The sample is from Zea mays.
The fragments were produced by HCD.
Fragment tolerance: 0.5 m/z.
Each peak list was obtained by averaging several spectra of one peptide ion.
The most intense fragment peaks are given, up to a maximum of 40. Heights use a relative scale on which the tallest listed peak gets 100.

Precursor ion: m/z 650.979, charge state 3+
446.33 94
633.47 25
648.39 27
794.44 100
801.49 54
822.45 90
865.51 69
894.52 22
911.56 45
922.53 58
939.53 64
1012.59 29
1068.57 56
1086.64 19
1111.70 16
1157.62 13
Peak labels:
y4: 446.33
y7: 794.44
y15-H2O^2 or b15^2: 801.49
b8-H2O: 822.45
y8: 865.51
y17^2: 911.56
b9: 939.53
y9: 1012.59
b10-H2O: 1068.57
b10: 1086.64
y10: 1111.70
b11: 1157.62
Candidates, best first:
1. ESDSPRPAVFAM[Oxidation]SNPTTK - 0.90
Molecular formula: C82H131N23O30S
Order not fixed by the main ion series: S2-A8, M12-N14, P15-K18